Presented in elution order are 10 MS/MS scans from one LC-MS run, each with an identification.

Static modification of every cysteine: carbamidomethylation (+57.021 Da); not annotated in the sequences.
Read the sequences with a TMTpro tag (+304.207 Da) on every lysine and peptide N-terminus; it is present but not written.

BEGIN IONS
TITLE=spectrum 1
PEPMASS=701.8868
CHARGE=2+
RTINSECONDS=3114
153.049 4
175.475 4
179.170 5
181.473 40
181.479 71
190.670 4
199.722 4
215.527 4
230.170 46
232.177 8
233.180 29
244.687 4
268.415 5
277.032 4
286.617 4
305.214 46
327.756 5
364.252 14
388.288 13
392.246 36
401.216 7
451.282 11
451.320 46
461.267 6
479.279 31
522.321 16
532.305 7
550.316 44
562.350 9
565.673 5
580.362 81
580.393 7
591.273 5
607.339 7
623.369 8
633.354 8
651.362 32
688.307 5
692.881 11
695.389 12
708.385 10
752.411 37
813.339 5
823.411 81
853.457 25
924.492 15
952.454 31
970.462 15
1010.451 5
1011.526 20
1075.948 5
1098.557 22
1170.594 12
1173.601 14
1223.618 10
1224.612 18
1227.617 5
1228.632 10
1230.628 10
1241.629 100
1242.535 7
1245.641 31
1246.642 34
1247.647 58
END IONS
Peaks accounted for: 451.320 [y1 +K] | 580.362 [y2 +E] | 695.389 [y3 +D] | 752.411 [y4 +G] | 853.457 [y5 +T] | 924.492 [y6 +A] | 1011.526 [y7 +S] | 392.246 [b1 +S] | 479.279 [b2 +S] | 550.316 [b3 +A] | 651.362 [b4 +T] | 708.385 [b5 +G] | 823.411 [b6 +D] | 952.454 [b7 +E] | 562.350 [y2-18] | 461.267 [b2-18] | 532.305 [b3-18] | 633.354 [b4-18] | 364.252 [a1] | 451.282 [a2] | 522.321 [a3] | 623.369 [a4] | 692.881 [precursor-18(2+)] | 305.214 [tag ion]
Best hit: SSATGDEK
Assignment confidence: confident, 99%
Not ruled out: none close

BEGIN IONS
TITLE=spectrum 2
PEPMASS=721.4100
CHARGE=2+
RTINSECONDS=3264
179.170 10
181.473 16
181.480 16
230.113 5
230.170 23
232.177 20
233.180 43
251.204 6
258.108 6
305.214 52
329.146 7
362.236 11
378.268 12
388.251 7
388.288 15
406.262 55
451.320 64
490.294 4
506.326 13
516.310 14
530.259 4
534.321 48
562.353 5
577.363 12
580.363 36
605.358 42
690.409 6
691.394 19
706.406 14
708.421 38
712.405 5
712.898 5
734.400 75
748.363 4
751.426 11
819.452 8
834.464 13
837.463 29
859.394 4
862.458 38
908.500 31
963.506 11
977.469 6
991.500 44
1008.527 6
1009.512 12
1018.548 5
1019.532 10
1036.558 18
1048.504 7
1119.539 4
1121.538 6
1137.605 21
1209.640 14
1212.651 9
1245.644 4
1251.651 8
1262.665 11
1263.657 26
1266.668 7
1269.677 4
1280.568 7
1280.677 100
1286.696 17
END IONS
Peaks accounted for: 451.320 [y1 +K] | 580.363 [y2 +E] | 708.421 [y3 +Q] | 837.463 [y4 +E] | 908.500 [y5 +A] | 1036.558 [y6 +Q] | 406.262 [b1 +T] | 534.321 [b2 +Q] | 605.358 [b3 +A] | 734.400 [b4 +E] | 862.458 [b5 +Q] | 991.500 [b6 +E] | 562.353 [y2-18] | 690.409 [y3-18] | 691.394 [y3-17] | 819.452 [y4-18] | 1018.548 [y6-18] | 1019.532 [y6-17] | 516.310 [b2-18] | 378.268 [a1] | 506.326 [a2] | 577.363 [a3] | 706.406 [a4] | 834.464 [a5] | 963.506 [a6] | 712.405 [precursor-18(2+)] | 712.898 [precursor-17(2+)] | 230.113 [internal EQ-28] | 258.108 [internal EQ] | 329.146 [internal QAE] | 305.214 [tag ion]
Best hit: TQAEQEK
Assignment confidence: confident, 99%
Not ruled out: none close

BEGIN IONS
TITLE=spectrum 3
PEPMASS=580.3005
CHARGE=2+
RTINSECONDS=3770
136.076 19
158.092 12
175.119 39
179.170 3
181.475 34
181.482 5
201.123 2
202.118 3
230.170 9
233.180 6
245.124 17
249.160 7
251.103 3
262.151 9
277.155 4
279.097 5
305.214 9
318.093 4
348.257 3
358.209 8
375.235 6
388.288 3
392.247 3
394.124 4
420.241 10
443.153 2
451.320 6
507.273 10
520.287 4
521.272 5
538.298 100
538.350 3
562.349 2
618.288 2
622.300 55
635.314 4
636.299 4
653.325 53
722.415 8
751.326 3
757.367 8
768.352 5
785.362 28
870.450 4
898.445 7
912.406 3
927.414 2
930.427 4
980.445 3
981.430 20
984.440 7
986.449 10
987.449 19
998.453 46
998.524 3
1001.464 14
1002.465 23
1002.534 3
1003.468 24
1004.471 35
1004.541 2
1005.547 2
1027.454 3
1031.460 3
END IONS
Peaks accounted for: 175.119 [y1 +R] | 262.151 [y2 +S] | 375.235 [y3 +L] | 538.298 [y4 +Y] | 653.325 [y5 +D] | 768.352 [y6 +D] | 392.247 [b1 +S] | 507.273 [b2 +D] | 622.300 [b3 +D] | 785.362 [b4 +Y] | 898.445 [b5 +L] | 158.092 [y1-17] | 245.124 [y2-17] | 358.209 [y3-17] | 520.287 [y4-18] | 521.272 [y4-17] | 635.314 [y5-18] | 636.299 [y5-17] | 751.326 [y6-17] | 757.367 [a4] | 870.450 [a5] | 201.123 [internal LS] | 249.160 [internal YL-28] | 251.103 [internal DY-28] | 277.155 [internal YL] | 279.097 [internal DY] | 394.124 [internal DDY] | 136.076 [Y immonium] | 305.214 [tag ion]
Best hit: SDDYLSR
Assignment confidence: confident, 99%
Not ruled out: none close

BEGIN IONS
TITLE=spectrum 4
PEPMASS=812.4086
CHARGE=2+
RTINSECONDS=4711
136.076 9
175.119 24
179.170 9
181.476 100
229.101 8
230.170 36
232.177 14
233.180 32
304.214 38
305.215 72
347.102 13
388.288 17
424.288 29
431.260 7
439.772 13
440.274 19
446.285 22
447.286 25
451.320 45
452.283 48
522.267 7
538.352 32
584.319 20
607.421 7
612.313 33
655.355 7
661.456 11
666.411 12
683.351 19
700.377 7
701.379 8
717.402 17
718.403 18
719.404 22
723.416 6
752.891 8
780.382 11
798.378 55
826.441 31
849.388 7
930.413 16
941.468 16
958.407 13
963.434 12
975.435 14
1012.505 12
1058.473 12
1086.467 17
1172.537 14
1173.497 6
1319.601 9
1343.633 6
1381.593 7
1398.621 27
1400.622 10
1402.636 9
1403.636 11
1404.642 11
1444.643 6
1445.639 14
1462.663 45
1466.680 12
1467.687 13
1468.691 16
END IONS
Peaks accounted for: 451.320 [y1 +K] | 538.352 [y2 +S] | 666.411 [y3 +Q] | 826.441 [y4 +C] | 941.468 [y5 +D] | 1012.505 [y6 +A] | 1172.537 [y7 +C] | 452.283 [b1 +F] | 612.313 [b2 +C] | 683.351 [b3 +A] | 798.378 [b4 +D] | 958.407 [b5 +C] | 1086.467 [b6 +Q] | 1173.497 [b7 +S] | 424.288 [a1] | 584.319 [a2] | 655.355 [a3] | 930.413 [a5] | 1058.473 [a6] | 347.102 [internal CAD] | 305.215 [tag ion]
Best hit: FCADCQSK
Assignment confidence: confident, 99%
Not ruled out: none close

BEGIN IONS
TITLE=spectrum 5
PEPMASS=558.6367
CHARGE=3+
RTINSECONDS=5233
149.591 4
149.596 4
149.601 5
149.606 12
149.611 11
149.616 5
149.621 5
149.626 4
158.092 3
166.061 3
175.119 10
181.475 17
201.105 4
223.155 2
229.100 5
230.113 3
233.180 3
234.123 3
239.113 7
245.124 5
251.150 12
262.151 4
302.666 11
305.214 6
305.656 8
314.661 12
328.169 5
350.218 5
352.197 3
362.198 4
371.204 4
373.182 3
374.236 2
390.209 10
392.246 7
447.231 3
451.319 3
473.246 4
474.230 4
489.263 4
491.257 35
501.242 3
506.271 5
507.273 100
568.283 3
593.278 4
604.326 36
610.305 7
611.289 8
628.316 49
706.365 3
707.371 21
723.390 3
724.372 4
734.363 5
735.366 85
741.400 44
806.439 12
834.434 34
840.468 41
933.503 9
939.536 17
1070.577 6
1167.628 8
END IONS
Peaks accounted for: 175.119 [y1 +R] | 262.151 [y2 +S] | 390.209 [y3 +Q] | 491.257 [y4 +T] | 628.316 [y5 +H] | 314.661 [y5(2+)] | 741.400 [y6 +L] | 371.204 [y6(2+)] | 840.468 [y7 +V] | 939.536 [y8 +V] | 1070.577 [y9 +M] | 1167.628 [y10 +P] | 392.246 [b1 +S] | 507.273 [b2 +D] | 604.326 [b3 +P] | 735.366 [b4 +M] | 834.434 [b5 +V] | 933.503 [b6 +V] | 158.092 [y1-17] | 245.124 [y2-17] | 373.182 [y3-17] | 473.246 [y4-18] | 474.230 [y4-17] | 610.305 [y5-18] | 611.289 [y5-17] | 305.656 [y5-18(2+)] | 723.390 [y6-18] | 724.372 [y6-17] | 362.198 [y6-18(2+)] | 489.263 [b2-18] | 707.371 [a4] | 806.439 [a5] | 201.105 [internal PM-28] | 223.155 [internal LH-28] | 229.100 [internal PM] | 230.113 [internal TQ] | 239.113 [internal HT] | 251.150 [internal LH] | 328.169 [internal PMV] | 350.218 [internal VLH] | 352.197 [internal LHT] | 305.214 [tag ion]
Best hit: SDPMVVLHTQSR
Assignment confidence: confident, 99%
Not ruled out: none close

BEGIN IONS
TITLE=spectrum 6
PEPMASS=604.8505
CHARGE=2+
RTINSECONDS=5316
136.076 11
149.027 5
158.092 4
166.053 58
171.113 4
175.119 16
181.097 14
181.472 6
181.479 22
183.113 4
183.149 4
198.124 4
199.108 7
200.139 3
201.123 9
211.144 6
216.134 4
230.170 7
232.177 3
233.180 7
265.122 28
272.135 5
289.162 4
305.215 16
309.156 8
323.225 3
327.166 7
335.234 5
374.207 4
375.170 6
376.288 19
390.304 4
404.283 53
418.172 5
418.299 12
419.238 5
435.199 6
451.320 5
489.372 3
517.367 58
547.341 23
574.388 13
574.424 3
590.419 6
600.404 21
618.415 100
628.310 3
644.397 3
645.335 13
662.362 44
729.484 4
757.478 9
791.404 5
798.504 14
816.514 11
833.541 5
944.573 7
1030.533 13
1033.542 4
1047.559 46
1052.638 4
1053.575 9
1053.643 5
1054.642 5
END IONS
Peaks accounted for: 175.119 [y1 +R] | 289.162 [y2 +N] | 662.362 [y5 +PLY] | 791.404 [y6 +E] | 418.299 [b1 +L] | 547.341 [b2 +E] | 644.397 [b3 +P] | 757.478 [b4 +L] | 158.092 [y1-17] | 272.135 [y2-17] | 435.199 [y3-17] | 645.335 [y5-17] | 390.304 [a1] | 729.484 [a4] | 136.076 [Y immonium] | 305.215 [tag ion]
Best hit: LEPLYNR
Assignment confidence: confident, 99%
Not ruled out: none close

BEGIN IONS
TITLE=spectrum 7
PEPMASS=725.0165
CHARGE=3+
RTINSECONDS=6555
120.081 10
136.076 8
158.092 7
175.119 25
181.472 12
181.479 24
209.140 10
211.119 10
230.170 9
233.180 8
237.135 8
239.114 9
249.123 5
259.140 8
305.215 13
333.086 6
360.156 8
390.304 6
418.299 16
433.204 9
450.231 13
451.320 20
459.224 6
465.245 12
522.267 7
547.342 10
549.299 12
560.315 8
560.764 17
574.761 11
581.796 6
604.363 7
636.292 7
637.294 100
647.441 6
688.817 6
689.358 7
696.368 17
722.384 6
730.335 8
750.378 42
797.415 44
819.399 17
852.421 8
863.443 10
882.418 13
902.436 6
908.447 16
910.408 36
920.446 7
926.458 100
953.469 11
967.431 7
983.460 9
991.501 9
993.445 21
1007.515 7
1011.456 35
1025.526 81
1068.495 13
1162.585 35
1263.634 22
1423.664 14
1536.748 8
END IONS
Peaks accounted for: 175.119 [y1 +R] | 450.231 [y4 +SST] | 549.299 [y5 +V] | 696.368 [y6 +F] | 797.415 [y7 +T] | 926.458 [y8 +E] | 1025.526 [y9 +V] | 1162.585 [y10 +H] | 581.796 [y10(2+)] | 1263.634 [y11 +T] | 1423.664 [y12 +C] | 1536.748 [y13 +L] | 465.245 [b1 +C] | 522.267 [b2 +G] | 637.294 [b3 +D] | 750.378 [b4 +L] | 910.408 [b5 +C] | 1011.456 [b6 +T] | 574.761 [b7(2+) +H] | 688.817 [b9(2+) +VE] | 158.092 [y1-17] | 259.140 [y2-17] | 433.204 [y4-17] | 908.447 [y8-18] | 1007.515 [y9-18] | 993.445 [b6-18] | 730.335 [b10-18(2+)] | 722.384 [a4] | 882.418 [a5] | 983.460 [a6] | 209.140 [internal HV-28] | 211.119 [internal TH-28] | 237.135 [internal HV] | 239.114 [internal TH] | 249.123 [internal TF] | 120.081 [F immonium] | 305.215 [tag ion]
Best hit: CGDLCTHVETFVSSTR
Assignment confidence: confident, 99%
Not ruled out: none close

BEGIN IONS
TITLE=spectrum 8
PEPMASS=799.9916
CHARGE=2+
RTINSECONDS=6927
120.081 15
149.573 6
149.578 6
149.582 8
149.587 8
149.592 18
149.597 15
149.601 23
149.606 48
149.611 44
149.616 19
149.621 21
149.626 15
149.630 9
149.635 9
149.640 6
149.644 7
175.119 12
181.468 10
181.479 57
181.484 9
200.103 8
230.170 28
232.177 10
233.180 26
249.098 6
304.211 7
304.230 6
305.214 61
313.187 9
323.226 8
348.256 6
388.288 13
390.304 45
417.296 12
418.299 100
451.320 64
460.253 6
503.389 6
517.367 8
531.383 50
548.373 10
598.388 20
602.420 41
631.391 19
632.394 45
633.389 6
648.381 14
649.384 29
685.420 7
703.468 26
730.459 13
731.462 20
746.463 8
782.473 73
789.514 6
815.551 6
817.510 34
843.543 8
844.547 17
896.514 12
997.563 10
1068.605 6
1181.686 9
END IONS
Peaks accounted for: 451.320 [y1 +K] | 598.388 [y2 +F] | 685.420 [y3 +S] | 782.473 [y4 +P] | 896.514 [y5 +N] | 997.563 [y6 +T] | 1068.605 [y7 +A] | 1181.686 [y8 +L] | 418.299 [b1 +L] | 531.383 [b2 +L] | 602.420 [b3 +A] | 703.468 [b4 +T] | 817.510 [b5 +N] | 390.304 [a1] | 503.389 [a2] | 789.514 [a5] | 120.081 [F immonium] | 305.214 [tag ion]
Best hit: LLATNPSFK
Assignment confidence: confident, 99%
Not ruled out: none close

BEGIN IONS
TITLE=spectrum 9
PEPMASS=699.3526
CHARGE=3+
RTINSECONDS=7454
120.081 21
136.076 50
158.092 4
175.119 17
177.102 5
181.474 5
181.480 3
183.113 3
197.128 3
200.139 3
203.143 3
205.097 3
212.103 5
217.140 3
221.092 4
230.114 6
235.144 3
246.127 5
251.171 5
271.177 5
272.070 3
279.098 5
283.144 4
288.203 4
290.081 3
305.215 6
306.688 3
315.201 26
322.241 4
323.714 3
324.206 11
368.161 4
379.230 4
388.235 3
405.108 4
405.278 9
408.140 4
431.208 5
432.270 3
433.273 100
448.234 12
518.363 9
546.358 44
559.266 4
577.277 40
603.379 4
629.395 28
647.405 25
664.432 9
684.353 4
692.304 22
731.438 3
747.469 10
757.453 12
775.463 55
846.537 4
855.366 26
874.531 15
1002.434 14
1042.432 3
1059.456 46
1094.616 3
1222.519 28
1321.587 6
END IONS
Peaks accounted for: 175.119 [y1 +R] | 288.203 [y2 +L] | 448.234 [y3 +C] | 577.277 [y4 +E] | 692.304 [y5 +D] | 855.366 [y6 +Y] | 1002.434 [y7 +F] | 1059.456 [y8 +G] | 1222.519 [y9 +Y] | 1321.587 [y10 +V] | 433.273 [b1 +Q] | 546.358 [b2 +I] | 647.405 [b3 +T] | 775.463 [b4 +Q] | 874.531 [b5 +V] | 1094.616 [b7 +YG] | 158.092 [y1-17] | 271.177 [y2-17] | 431.208 [y3-17] | 559.266 [y4-18] | 1042.432 [y8-17] | 629.395 [b3-18] | 757.453 [b4-18] | 405.278 [a1] | 518.363 [a2] | 747.469 [a4] | 846.537 [a5] | 177.102 [internal GF-28] | 205.097 [internal GF] | 212.103 [internal TQ-18] | 221.092 [internal YG] | 230.114 [internal TQ] | 272.070 [internal EC-18] | 279.098 [internal YD] | 290.081 [internal EC] | 368.161 [internal YGF] | 405.108 [internal DEC] | 408.140 [internal YDE] | 120.081 [F immonium] | 136.076 [Y immonium] | 305.215 [tag ion]
Best hit: QITQVYGFYDECLR
Assignment confidence: confident, 99%
Not ruled out: none close

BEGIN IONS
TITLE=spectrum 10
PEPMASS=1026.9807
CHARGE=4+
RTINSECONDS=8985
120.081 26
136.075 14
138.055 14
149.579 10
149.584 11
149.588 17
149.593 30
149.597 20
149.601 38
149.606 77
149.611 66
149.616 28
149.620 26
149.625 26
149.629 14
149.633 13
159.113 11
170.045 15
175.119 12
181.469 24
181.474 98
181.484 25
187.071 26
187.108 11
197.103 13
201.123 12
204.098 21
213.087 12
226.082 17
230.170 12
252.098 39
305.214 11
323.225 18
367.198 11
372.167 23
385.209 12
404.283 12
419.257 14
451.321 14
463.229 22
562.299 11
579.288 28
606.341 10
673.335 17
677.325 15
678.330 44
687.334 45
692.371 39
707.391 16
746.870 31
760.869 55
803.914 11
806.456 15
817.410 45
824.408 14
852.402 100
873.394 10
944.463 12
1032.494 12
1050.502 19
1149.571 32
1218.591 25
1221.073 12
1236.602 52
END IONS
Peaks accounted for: 204.098 [y2 +NA] | 419.257 [b1 +N] | 579.288 [b2 +C] | 692.371 [b3 +L] | 852.402 [b4 +C] | 1050.502 [b6 +PT] | 1149.571 [b7 +V] | 1236.602 [b8 +S] | 687.334 [b9(2+) +H] | 760.869 [b10(2+) +F] | 817.410 [b11(2+) +I] | 187.071 [y2-17] | 1032.494 [b6-18] | 1218.591 [b8-18] | 678.330 [b9-18(2+)] | 944.463 [b14-17(2+)] | 824.408 [a4] | 372.167 [internal SHF] | 385.209 [internal PTVS] | 463.229 [internal PDIH] | 562.299 [internal PDIHV] | 677.325 [internal PDIHVD] | 120.081 [F immonium] | 305.214 [tag ion]
Best hit: NCLCPTVSHFIPSSFCVEPDIHVDANGIDSVENA
Assignment confidence: fairly confident, 90%
Not ruled out: none close

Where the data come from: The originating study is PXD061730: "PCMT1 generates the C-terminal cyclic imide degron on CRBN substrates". Species listed for the study: Homo sapiens and Mus musculus. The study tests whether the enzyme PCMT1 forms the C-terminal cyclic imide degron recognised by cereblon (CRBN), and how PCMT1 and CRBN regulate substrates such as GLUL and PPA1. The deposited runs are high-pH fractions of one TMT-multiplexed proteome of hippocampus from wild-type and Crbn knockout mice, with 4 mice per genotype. Experimental condition: run type: fraction series; material: hippocampus; tmt channels: wild type and Crbn knockout mice (4 each); fraction: 10. Proteolytic enzyme: trypsin. Measured on Orbitrap Eclipse (HCD).